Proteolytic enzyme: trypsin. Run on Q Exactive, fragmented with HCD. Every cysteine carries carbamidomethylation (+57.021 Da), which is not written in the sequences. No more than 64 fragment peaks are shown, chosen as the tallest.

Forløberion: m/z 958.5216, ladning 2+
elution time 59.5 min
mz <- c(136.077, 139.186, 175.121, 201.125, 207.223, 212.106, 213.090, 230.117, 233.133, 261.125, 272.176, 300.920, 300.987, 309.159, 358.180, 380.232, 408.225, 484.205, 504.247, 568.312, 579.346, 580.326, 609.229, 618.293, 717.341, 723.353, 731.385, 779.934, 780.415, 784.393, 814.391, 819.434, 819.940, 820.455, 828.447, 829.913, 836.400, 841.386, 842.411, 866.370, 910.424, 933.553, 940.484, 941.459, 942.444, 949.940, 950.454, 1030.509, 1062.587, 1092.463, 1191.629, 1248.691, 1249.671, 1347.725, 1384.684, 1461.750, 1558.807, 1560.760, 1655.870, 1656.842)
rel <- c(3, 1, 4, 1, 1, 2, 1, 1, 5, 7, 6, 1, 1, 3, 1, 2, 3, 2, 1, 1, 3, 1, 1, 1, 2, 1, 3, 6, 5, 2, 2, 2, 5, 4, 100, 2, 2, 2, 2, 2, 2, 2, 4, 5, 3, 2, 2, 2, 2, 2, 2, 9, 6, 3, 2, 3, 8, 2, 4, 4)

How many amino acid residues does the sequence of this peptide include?
It contains 17 residues.

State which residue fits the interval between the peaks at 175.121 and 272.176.
The gap equals 97.055 and corresponds to proline (P), which has a residue mass of 97.053.

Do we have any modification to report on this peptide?
Negative.

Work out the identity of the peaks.
y(1) +R: 175.121
y(2) +P: 272.176
y(5) +GHI: 579.346
y(8) +IQI: 933.553
y(9) +E: 1062.587
y(10) +E: 1191.629
y(11) +G: 1248.691
y(12) +V: 1347.725
y(13)++ +N: 731.385
y(14) +P: 1558.807
y(14)++: 779.934
y(15) +P: 1655.870
y(15)++: 828.447
b(2) +PY: 261.125
b(3) +P: 358.180
y(15)-H2O++: 819.434
y(15)-NH3++: 819.940
b(8)-H2O: 836.400
a(2): 233.133
int PPNV: 408.225
immonium Y: 136.077

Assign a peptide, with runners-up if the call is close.
PYPPNVGEEIQIGHIPR, 0.99

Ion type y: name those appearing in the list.
y1, y2, y5, y8, y9, y10, y11, y12, y13, y14 and y15.

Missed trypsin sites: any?
Missed sites: 0.